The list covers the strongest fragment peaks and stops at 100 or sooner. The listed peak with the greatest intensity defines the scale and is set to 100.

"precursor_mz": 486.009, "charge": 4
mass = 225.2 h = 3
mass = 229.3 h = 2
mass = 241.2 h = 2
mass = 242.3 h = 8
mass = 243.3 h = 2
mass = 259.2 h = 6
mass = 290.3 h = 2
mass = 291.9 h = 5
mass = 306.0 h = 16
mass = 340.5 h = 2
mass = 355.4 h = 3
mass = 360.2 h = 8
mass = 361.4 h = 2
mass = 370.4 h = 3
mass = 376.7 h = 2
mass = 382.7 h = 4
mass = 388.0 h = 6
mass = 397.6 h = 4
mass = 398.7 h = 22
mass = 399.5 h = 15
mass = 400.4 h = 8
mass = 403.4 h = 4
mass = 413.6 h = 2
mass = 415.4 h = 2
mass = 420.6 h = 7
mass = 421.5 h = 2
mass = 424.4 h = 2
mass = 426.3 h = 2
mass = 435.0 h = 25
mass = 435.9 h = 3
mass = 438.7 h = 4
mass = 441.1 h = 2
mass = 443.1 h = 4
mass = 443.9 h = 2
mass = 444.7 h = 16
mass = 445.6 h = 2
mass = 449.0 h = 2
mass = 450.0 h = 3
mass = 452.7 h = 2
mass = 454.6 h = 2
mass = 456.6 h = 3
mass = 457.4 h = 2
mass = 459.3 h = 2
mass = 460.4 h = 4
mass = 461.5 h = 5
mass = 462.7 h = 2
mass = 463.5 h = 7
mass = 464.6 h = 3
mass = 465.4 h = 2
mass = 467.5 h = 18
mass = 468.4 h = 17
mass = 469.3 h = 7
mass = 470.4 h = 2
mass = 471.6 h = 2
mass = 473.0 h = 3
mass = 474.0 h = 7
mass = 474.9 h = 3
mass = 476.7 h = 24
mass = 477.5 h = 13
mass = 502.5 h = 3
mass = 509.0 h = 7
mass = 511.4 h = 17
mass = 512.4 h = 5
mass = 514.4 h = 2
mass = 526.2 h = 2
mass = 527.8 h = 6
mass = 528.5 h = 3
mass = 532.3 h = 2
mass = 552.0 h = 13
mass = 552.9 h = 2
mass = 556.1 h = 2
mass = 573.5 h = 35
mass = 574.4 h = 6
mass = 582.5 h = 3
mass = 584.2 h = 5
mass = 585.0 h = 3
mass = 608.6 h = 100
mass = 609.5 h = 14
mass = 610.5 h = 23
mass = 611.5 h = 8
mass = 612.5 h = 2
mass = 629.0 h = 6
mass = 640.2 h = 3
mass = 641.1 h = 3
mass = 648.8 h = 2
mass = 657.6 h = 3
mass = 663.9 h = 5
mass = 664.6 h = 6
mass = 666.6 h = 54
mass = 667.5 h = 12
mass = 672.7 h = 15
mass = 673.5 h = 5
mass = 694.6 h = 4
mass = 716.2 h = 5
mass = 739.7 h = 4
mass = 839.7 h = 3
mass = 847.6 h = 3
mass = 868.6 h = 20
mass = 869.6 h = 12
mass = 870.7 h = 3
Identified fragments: y9²⁺ at 573.5; y10²⁺ +E[Carbamidomethyl] at 666.6; b4 at 511.4; b5 +V at 610.5; b5²⁺ at 306.0; b6²⁺ +E[Carbamidomethyl] at 398.7; y7²⁺ or y10³⁺ at 444.7; b4 iso1 at 512.4; b5 iso1 at 611.5
Peptide candidates:
1. RIQLVE[Carbamidomethyl]EELDRAQER	0.35
2. RIQLVEE[Carbamidomethyl]ELDRAQER	0.35
3. RIQLVEEE[Carbamidomethyl]LDRAQER	0.15
Too few site-determining ions to place the modification firmly.

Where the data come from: Origin (species): Homo sapiens. The sample: material: carotid atherosclerotic plaque tissue; clinical group: carotid atherosclerosis; method: SDS-PAGE in-gel tryptic digest, label-free LC-MS/MS; fraction: gel band 14. enzyme=trypsin. Fragmentation | CID. MS2 resolution: low (0.5 m/z tolerance).